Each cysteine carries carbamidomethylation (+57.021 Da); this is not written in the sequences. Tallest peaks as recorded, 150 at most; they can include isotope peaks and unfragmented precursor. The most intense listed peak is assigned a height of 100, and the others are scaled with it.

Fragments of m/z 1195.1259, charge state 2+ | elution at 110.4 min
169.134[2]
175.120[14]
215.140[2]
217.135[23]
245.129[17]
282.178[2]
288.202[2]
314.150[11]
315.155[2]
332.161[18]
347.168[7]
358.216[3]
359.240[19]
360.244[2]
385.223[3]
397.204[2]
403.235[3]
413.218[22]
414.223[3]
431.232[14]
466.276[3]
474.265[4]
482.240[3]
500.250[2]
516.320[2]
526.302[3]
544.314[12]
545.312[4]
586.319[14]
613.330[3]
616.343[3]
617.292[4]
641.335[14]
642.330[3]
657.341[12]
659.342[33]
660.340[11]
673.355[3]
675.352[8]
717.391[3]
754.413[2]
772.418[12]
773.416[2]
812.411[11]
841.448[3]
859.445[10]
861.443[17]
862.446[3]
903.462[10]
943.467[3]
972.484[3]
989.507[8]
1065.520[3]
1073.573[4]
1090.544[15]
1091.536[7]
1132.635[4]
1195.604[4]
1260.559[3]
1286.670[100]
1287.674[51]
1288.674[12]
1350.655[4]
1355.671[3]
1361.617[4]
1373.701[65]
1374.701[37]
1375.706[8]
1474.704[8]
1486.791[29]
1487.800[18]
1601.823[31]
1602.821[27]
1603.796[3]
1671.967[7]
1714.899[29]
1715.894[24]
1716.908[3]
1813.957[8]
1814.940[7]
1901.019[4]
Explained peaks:
y1: 175.120
y2: 288.202
y3: 359.240
y4: 474.265
y6: 616.343
y7: 717.391
y9: 861.443
y10: 989.507
y11: 1090.544
y13: 1286.670
y14: 1373.701
y15: 1486.791
y16: 1601.823
y17: 1714.899
y18: 1813.957
y19: 1901.019
b2: 245.129
b6: 675.352
b8: 903.462
y10-NH3: 972.484
y14-H2O: 1355.671
b6-H2O: 657.341
a2: 217.135
PFS-H2O internal: 314.150
PFS internal: 332.161
IPF internal: 358.216
PFSV internal: 431.232
PFSVL internal: 544.314
PFSVLD internal: 659.342
PFS-H2O internal isotope: 315.155
y3 isotope: 360.244
PFSVLD internal isotope: 660.340
y9 isotope: 862.446
y13 isotope: 1287.674
y13 2nd isotope: 1288.674
y14 isotope: 1374.701
y14 2nd isotope: 1375.706
y15 isotope: 1487.800
y16 isotope: 1602.821
y17 isotope: 1715.894
y17 2nd isotope: 1716.908
Peptide call: MIPFSVLDLSPVTQGSTAADALR (confident, 99%)
Monoisotopic mass: 2388.2359 Da | Mass error: +0.6 ppm | Matched intensity: 77% | Backbone bonds with an ion: 17 of 22 | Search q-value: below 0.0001 | From protein: Luciferase-like monooxygenase (MXAN_5094, Q1D275) | Location: 1-23 | Order taken from the database: M1-I2, P3-F4, P11-V12, G15-S16

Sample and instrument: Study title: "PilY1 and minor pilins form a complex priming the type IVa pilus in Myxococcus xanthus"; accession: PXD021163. The biological source of the sample is Myxococcus xanthus DK 1622. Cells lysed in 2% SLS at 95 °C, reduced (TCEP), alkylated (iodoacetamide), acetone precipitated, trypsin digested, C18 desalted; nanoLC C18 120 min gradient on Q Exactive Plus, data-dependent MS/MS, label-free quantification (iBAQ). The sample: strain: DK1622 derivative. Digestion of the proteins employed trypsin.